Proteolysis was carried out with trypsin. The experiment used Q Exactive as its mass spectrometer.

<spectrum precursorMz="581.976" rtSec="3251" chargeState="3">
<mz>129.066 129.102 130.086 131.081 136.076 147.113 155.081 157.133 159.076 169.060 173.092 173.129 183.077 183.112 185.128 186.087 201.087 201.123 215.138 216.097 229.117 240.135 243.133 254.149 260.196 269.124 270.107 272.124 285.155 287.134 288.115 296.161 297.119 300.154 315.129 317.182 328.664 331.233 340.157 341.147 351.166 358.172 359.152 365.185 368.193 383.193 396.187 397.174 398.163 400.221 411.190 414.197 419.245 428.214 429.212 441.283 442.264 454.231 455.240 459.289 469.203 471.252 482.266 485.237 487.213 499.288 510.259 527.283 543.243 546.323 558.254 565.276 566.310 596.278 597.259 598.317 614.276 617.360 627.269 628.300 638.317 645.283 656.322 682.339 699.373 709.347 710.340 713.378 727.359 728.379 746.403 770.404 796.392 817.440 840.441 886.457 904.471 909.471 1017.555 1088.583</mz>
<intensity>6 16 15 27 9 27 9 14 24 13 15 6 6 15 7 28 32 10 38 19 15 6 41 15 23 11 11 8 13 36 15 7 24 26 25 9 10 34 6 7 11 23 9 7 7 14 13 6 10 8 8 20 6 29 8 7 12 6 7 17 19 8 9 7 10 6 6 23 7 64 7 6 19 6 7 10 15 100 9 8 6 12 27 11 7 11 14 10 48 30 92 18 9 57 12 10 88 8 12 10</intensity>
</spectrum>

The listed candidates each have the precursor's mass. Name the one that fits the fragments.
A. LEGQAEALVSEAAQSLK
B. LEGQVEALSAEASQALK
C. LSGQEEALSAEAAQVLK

Answer: B (LEGQVEALSAEASQALK). How many b and y ions match? 9 for A, 18 for B and 3 for C.

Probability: 99%
Peak assignments: 147.113 y1; 260.196 y2; 331.233 y3; 459.289 y4; 546.323 y5; 617.360 y6; 746.403 y7; 817.440 y8; 904.471 y9; 1017.555 y10; 1088.583 y11; 243.133 b2; 300.154 b3; 428.214 b4; 527.283 b5; 656.322 b6; 727.359 b7; 840.441 b8; 129.102 y1-H2O; 130.086 y1-NH3; 441.283 y4-H2O; 442.264 y4-NH3; 400.221 y8-H2O++; 886.457 y9-H2O; 411.190 b4-NH3; 510.259 b5-NH3; 638.317 b6-H2O; 709.347 b7-H2O; 710.340 b7-NH3; 909.471 b9-H2O; 215.138 a2; 499.288 a5; 131.081 int SA-CO; 157.133 int AL-CO; 159.076 int SA; 173.092 int EA-CO; 173.129 int LS-CO; 183.077 int EA-H2O; 183.112 int LS-H2O; 185.128 int AL; 186.087 int GQ; 201.087 int EA; 201.123 int LS; 216.097 int SQ; 229.117 int VE; 269.124 int ASQ-H2O; 272.124 int AEA; 285.155 int GQV; 287.134 int ASQ; 297.119 int EGQ-H2O; 315.129 int EGQ; 358.172 int ASQA; 414.197 int EGQV